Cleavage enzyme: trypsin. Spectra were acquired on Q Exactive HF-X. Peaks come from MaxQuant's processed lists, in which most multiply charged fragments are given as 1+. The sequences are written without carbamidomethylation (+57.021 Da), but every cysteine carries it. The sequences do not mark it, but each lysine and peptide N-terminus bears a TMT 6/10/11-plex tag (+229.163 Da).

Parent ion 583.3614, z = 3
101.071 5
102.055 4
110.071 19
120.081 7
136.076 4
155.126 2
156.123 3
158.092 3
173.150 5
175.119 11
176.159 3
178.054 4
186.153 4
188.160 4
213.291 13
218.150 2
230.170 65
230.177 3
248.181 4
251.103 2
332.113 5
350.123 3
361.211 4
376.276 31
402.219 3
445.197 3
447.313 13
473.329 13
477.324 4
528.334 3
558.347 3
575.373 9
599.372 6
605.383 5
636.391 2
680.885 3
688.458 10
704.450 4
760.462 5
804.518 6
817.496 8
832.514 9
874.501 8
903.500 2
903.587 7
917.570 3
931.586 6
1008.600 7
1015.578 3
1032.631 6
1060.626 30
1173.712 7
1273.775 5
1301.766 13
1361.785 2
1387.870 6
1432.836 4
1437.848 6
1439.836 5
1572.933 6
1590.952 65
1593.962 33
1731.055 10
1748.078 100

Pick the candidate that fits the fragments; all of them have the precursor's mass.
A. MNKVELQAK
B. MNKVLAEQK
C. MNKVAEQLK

Choice A, MNKVELQAK. Matching b and y ions: 12 for A, 7 for B and 6 for C.

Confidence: 0.99
What each peak is:
ion	m/z
parent	1748.078
tag ion	230.170
y1	376.276
b5	1060.626
b7	1301.766
y2	447.313
y4	688.458
b3	832.514
y3	575.373
y5	817.496
b6	1173.712
a4	903.587
y8	1387.870
b4	931.586
a3	804.518
a5	1032.631
a7	1273.775
immonium Q	101.071
immonium E	102.055
b1	361.211
y3-NH3	558.347